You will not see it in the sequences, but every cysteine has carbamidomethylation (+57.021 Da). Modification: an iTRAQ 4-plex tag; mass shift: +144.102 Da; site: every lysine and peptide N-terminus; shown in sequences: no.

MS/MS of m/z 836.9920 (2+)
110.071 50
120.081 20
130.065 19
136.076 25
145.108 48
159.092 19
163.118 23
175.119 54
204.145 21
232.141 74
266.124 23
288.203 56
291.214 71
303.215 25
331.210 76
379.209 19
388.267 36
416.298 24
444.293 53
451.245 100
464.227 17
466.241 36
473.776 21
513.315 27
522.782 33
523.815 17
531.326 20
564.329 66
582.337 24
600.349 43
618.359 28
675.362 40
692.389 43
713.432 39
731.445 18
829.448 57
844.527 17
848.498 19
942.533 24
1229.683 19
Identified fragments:
m/z 291.214: y1
m/z 451.245: y2
m/z 564.329: y3
m/z 692.389: y4
m/z 829.448: y5
m/z 942.533: y6
m/z 1229.683: y9
m/z 232.141: b1
m/z 331.210: b2
m/z 444.293: b3
m/z 531.326: b4
m/z 618.359: b5
m/z 731.445: b6
m/z 844.527: b7
m/z 675.362: y4-NH3
m/z 513.315: b4-H2O
m/z 600.349: b5-H2O
m/z 713.432: b6-H2O
m/z 204.145: a1
m/z 303.215: a2
m/z 416.298: a3
m/z 266.124: internal-HQ
m/z 379.209: internal-LHQ
m/z 110.071: imm. H
m/z 145.108: whole tag
Best hit: SVLSSLLHQICK [very likely, 90%]
Modifications: only the fixed ones; Monoisotopic mass: 1671.9585 Da; Matched intensity: 71%; Species: Mus musculus; Order taken from the database: none

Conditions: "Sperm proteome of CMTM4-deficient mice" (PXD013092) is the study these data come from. The material is from Mus musculus. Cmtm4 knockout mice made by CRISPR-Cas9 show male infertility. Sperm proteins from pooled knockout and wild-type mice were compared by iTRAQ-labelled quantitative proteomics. Experimental condition: material: sperm; itraq mix: Cmtm4 knockout and wild type. The enzyme used for digestion was trypsin. Analysis was carried out on Q Exactive.